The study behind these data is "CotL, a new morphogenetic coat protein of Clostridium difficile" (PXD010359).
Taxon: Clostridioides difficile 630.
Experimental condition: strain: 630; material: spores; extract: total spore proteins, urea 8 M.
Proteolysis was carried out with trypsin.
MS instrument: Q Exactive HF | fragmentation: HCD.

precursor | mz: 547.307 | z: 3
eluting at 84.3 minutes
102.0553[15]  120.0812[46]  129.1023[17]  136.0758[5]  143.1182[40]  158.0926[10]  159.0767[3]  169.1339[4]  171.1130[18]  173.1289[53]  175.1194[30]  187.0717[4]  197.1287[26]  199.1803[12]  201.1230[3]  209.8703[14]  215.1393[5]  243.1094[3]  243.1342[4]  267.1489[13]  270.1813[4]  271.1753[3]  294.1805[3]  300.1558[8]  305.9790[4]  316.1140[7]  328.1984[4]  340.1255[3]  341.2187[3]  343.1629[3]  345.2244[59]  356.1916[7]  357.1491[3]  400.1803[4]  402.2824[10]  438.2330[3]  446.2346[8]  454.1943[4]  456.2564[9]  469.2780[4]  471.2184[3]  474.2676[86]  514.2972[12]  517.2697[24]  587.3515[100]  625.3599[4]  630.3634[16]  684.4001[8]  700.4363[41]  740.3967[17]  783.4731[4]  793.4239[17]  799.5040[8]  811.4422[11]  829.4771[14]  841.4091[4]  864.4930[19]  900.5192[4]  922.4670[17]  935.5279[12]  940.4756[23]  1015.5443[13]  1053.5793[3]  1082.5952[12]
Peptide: IGVAQGVDAEIIEGLR, 0.99
Modifications: none
Molecular formula: C71H122N20O24
Bonds covered: 12 of 15
From protein: Rubrerythrin (CD630_15240, Q18C45)
Organism: Clostridioides difficile
Neutral mass: 1638.899 Da
Order taken from the database: I1-G2, G6-V7, G14-L15
Assigned peaks: 102.0553 (imm E); 143.1182 (a2); 158.0926 (y1-NH3); 159.0767 (internal DA-CO); 171.1130 (b2); 175.1194 (y1); 187.0717 (internal DA); 215.1393 (internal EI-CO); 243.1342 (internal EI); 270.1813 (b3); 271.1753 (y2-NH3); 294.1805 (y5++); 300.1558 (internal IEG); 316.1140 (internal DAE); 328.1984 (y3-NH3); 341.2187 (b4); 343.1629 (internal GVDA); 345.2244 (y3); 356.1916 (internal GVAQ); 400.1803 (internal QGVD); 456.2564 (y4-H2O); 469.2780 (b5); 474.2676 (y4); 587.3515 (y5); 700.4363 (y6); 740.3967 (b8); 793.4239 (b9-H2O); 829.4771 (y7); 900.5192 (y8); 922.4670 (b10-H2O); 940.4756 (b10); 1015.5443 (y9)